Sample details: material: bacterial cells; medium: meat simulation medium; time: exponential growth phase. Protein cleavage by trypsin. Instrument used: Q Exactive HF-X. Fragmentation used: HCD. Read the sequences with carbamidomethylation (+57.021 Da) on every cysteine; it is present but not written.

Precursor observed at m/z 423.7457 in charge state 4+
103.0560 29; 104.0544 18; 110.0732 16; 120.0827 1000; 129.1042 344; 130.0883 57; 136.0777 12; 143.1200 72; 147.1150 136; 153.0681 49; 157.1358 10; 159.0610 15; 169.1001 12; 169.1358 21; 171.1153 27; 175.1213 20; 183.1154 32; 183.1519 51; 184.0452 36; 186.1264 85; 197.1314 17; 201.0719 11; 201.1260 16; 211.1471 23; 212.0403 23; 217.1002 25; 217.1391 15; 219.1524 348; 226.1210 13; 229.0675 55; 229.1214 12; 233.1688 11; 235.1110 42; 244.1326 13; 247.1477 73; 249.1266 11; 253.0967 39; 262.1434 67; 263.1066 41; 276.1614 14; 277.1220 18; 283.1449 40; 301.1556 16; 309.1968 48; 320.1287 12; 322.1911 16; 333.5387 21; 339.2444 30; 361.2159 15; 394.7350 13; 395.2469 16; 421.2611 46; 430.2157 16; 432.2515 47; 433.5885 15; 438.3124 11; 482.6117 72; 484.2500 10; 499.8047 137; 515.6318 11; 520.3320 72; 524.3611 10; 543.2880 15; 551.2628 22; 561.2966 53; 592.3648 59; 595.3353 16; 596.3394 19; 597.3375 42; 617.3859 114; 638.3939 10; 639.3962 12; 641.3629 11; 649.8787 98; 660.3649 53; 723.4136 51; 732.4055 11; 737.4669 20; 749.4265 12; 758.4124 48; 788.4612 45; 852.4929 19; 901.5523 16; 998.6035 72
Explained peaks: F immonium = 120.08, a2 = 219.15, y1-18 = 129.10, y9(2+) = 499.80, y1 = 147.12, y12(2+) = 649.88, internal GK = 186.13, b2 = 247.15, internal AV-28 = 143.12, y13(3+) = 482.61, y9 = 998.60, y2 = 262.14, y11(2+) = 592.36, y1-17 = 130.09, y6 = 660.36, y5 = 561.30, internal PL-28 = 183.15, y13(2+) = 723.41, y4 = 432.25, y7 = 788.46, internal FD-28 = 235.11, internal FD = 263.11, internal KPL = 339.24, internal AV = 171.12, internal PL = 211.15, y9(3+) = 333.54, internal DGK = 301.16, internal VE-28 = 201.13, y11(3+) = 395.25, y8 = 901.55, y3 = 361.22, y5-18 = 543.29, y12(3+) = 433.59, y7(2+) = 394.74, y2-18 = 244.13, internal VE = 229.12, internal FDG = 320.13, y12-17(2+) = 641.36, internal PLKV = 438.31, y14(3+) = 515.63, internal PLKVEA = 638.39
Best candidate: FVFDGKPLKVEAVDK (prob. 99%)
Mods: none
Calculated monoisotopic mass: 1690.9294 Da
Matched intensity: 75%
Bonds covered: 13 of 14
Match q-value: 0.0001
Order taken from the database: G5-K6